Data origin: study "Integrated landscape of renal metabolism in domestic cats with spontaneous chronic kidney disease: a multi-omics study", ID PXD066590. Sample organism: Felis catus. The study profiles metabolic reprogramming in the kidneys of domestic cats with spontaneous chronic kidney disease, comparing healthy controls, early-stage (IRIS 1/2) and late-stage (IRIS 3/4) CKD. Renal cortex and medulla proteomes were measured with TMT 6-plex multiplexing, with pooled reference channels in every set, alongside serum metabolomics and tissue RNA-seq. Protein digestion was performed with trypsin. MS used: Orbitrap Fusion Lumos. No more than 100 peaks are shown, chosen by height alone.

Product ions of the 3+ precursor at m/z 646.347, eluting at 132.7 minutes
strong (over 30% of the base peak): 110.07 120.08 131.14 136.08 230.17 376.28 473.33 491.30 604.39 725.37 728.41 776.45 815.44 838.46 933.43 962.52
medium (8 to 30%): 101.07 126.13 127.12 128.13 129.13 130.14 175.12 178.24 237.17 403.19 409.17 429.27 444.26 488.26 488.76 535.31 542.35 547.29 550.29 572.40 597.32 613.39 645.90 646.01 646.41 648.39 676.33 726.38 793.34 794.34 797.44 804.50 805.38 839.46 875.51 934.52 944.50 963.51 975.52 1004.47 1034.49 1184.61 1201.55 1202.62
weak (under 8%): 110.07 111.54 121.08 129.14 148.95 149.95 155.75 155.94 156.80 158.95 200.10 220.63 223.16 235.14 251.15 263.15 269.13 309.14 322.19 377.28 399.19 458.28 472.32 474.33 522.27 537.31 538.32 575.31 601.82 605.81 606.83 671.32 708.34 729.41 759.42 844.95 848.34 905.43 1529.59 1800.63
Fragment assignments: 175.12 (y1 +R), 322.19 (y2 +F), 597.32 (y4 +QF), 725.37 (y5 +Q), 838.46 (y6 +L), 975.52 (y7 +H), 488.26 (y7²⁺), 429.27 (b2 +(tmt)-AQ), 542.35 (b3 +L), 613.39 (b4 +A), 728.41 (b5 +D), 815.44 (b6 +S), 962.52 (b7 +F), 550.29 (b8²⁺ +H), 606.83 (b9²⁺ +L), 708.34 (y5-NH3), 797.44 (b6-H2O), 944.50 (b7-H2O), 934.52 (a7), 101.07 (imm. Q), 110.07 (imm. H), 120.08 (imm. F), 230.17 (whole tag), 126.13 (tag reporter), 127.12 (tag reporter), 128.13 (tag reporter), 129.13 (tag reporter), 129.14 (tag reporter), 130.14 (tag reporter), 131.14 (tag reporter), 121.08 (imm. F+i), 488.76 (y7²⁺+i), 726.38 (y5+i), 729.41 (b5+i), 839.46 (y6+i)
Ranking:
1) (tmt)-AQLADSFHLQQFFR (confidence 99%)
Mods: a TMT 6/10/11-plex tag on the N-terminus; Chemical formula: C87[13C]4H134N23[15N]O23; From protein: Spectrin alpha, non-erythrocytic 1 (SPTAN1, A0ABI8AFI9); Neutral mass: 1936.019 Da